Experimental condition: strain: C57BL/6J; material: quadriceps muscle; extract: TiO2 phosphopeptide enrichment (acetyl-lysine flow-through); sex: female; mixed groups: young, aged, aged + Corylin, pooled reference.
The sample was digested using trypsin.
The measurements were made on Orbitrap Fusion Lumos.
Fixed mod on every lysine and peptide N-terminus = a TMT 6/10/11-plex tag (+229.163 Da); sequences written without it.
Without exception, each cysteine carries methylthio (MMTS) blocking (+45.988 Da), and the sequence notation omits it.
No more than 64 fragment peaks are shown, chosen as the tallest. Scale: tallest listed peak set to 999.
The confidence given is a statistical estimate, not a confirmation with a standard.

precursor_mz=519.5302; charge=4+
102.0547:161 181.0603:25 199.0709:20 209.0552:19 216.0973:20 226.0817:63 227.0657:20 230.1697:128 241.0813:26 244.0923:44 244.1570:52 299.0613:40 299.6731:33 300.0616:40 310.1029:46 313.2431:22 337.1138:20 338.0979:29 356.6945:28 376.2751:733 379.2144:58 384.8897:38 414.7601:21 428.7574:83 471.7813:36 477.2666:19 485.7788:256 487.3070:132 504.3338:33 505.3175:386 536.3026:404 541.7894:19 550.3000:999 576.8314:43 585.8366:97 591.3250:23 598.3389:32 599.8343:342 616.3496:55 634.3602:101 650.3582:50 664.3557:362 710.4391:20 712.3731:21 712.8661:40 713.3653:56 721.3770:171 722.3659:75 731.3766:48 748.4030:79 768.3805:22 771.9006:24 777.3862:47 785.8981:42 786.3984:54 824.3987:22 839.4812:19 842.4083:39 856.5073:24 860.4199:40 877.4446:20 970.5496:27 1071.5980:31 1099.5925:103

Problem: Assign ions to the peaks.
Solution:
102.0547 → imm(E)
216.0973 → int. EN-CO
226.0817 → int. EN-H2O
230.1697 → intact tag
244.0923 → int. EN
376.2751 → y1
428.7574 → b5^2
477.2666 → b6-NH3^2
485.7788 → b6^2
487.3070 → y2-H2O
505.3175 → y2
541.7894 → b7-NH3^2
550.3000 → b7^2
591.3250 → b8-NH3^2
599.8343 → b8^2
616.3496 → y3-H2O
634.3602 → y3
664.3557 → b9^2
710.4391 → b4-NH3
712.3731 → b10-H2O^2
712.8661 → b10-NH3^2
713.3653 → b10-NH3^2+i
721.3770 → b10^2
722.3659 → y10-H2O^2
748.4030 → y4
777.3862 → b11-NH3^2
785.8981 → b11^2
786.3984 → b11^2+i
839.4812 → b5-NH3
856.5073 → b5
860.4199 → y5-NH3
877.4446 → y5
970.5496 → b6
1071.5980 → a7
1099.5925 → b7

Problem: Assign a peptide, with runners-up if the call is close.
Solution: VRELENEVENEQ(deam)K (near certain)

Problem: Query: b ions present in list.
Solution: b5, b6, b7, b8, b9, b10 and b11.

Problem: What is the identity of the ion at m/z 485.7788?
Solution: The peak at m/z 485.7788 is assigned to b6^2, which represents the first 6 residues (VRELEN), charge 2+.

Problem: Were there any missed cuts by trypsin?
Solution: 1, located after R2.

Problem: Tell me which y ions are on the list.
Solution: y1, y2, y3, y4 and y5.